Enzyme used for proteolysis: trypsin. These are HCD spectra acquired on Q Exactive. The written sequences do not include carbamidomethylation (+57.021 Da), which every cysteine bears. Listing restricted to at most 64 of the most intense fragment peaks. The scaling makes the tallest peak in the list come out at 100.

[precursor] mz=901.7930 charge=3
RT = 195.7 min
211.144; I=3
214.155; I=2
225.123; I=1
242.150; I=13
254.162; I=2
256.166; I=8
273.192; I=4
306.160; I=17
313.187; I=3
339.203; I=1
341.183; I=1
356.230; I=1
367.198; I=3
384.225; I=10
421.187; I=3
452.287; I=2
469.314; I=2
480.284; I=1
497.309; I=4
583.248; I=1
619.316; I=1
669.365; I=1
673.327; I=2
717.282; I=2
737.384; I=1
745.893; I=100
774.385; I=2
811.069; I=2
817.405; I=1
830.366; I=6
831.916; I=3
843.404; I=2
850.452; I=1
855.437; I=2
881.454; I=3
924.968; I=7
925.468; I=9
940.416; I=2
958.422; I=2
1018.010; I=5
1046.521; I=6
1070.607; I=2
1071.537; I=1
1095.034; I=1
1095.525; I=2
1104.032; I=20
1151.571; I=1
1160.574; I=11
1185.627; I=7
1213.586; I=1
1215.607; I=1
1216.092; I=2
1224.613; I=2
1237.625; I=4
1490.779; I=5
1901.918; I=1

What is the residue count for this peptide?
The peptide is 25 residues long.

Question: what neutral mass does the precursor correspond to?
The calculation (m/z − 1.00728) × 3 returns 2702.357 Da.

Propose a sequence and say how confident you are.
AALQLN[Deamidated]GWSVGDPRPPLSPLPDDMR (prob. 99%)

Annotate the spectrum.
211.144 = PL internal, 214.155 = LQ-CO internal, 242.150 = LQ internal, 254.162 = PR internal, 256.166 = b3, 306.160 = y2, 313.187 = ALQ internal, 356.230 = a4, 367.198 = b4-NH3, 384.225 = b4, 421.187 = y3, 469.314 = a5, 480.284 = b5-NH3, 497.309 = b5, 619.316 = y11 2+, 737.384 = y13-NH3 2+, 745.893 = y13 2+, 831.916 = y15 2+, 843.404 = y7, 855.437 = b8, 881.454 = y16 2+, 924.968 = y17 2+, 925.468 = y17 2+ isotope, 1018.010 = y18 2+, 1046.521 = y19 2+, 1095.034 = y20-H2O 2+, 1095.525 = y20-NH3 2+, 1104.032 = y20 2+, 1151.571 = y21-H2O 2+, 1160.574 = y21 2+, 1213.586 = b12, 1215.607 = y22-H2O 2+, 1216.092 = y22-NH3 2+, 1224.613 = y22 2+, 1237.625 = y11, 1490.779 = y13

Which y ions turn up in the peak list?
y2, y3, y7, y11, y13, y15, y16, y17, y18, y19, y20, y21 and y22.